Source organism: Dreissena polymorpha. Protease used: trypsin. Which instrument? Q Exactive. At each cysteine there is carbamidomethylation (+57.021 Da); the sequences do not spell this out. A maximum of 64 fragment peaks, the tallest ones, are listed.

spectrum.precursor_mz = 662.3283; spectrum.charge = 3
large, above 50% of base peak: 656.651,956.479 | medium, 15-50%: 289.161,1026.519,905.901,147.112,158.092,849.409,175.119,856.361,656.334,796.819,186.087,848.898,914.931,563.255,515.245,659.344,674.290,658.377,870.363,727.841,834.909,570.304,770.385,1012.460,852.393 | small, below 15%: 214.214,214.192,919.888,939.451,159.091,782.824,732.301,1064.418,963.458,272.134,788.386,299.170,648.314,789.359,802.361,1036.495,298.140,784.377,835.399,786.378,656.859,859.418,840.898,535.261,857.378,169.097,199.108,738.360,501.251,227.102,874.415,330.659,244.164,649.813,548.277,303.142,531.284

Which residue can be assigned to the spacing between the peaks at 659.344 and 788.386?
The separation is 129.042, consistent with glutamate (E) at residue mass 129.043.

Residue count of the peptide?
17 residues in total.

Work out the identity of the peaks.
158.092: y_1-NH3, 169.097: PA internal, 175.119: y_1, 272.134: y_3-NH3, 289.161: y_3, 298.140: PAE internal, 515.245: b_8(2+), 531.284: y_5, 548.277: y_10-NH3(2+), 656.334: y_12(2+), 656.651: p-NH3(3+), 659.344: y_6, 674.290: b_5, 727.841: b_12(2+), 770.385: y_7-H2O, 784.377: b_13(2+), 786.378: y_14(2+), 788.386: y_7, 802.361: b_6, 848.898: b_14(2+), 856.361: b_7-NH3, 859.418: y_8, 914.931: y_16(2+), 939.451: y_9-NH3, 956.479: y_9, 1012.460: b_8-NH3

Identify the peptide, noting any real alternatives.
REQMEQARPAEQLEGGR
Confidence: 0.99
Close rivals: nothing close